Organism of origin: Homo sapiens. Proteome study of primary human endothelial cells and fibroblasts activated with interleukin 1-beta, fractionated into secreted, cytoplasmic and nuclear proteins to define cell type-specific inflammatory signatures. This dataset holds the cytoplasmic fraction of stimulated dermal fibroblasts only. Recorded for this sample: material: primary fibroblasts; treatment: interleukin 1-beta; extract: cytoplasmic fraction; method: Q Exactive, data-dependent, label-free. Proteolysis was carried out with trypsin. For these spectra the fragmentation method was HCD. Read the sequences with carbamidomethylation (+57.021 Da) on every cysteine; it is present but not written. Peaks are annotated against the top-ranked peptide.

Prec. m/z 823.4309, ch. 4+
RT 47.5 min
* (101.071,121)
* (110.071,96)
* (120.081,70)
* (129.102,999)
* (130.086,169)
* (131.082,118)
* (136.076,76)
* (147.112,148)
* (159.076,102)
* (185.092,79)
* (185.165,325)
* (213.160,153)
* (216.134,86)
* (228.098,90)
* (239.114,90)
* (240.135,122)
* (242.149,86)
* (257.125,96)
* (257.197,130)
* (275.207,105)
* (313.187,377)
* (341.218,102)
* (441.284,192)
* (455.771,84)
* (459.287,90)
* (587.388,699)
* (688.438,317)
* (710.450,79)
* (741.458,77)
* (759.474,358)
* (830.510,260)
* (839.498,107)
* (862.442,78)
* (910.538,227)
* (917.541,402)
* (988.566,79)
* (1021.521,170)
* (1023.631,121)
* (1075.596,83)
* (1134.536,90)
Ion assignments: {"129.102": "y1-H2O", "587.388": "y5", "917.541": "y9", "313.187": "PSK internal", "759.474": "y7", "185.165": "a2", "688.438": "y6", "830.510": "y8", "910.538": "b8", "441.284": "PSKK internal", "1021.521": "b18²⁺", "130.086": "y1-NH3", "213.160": "b2", "147.112": "y1", "257.197": "y2-H2O", "101.071": "imm Q", "1023.631": "b9", "131.082": "SA-CO internal", "839.498": "b7", "275.207": "y2", "341.218": "b3", "159.076": "SA internal", "257.125": "QQ internal", "1134.536": "y22²⁺", "242.149": "LQ internal", "216.134": "SK internal", "455.771": "b8²⁺", "1075.596": "y11", "710.450": "b6", "185.092": "PS internal", "988.566": "y10", "741.458": "y7-H2O"}
Interpretation: VLQQKLEAIEDDSVKETDSSSASAATPSKKK, secure
Elemental formula: C138H236N38O54
Theoretical neutral mass: 3289.6889 Da
Precursor mass error: +1.7 ppm
Share of listed intensity explained: 90%
Species: Homo sapiens
Stretches of unproven order: V1-L2, Q4-L6, E10-D18, P27-K29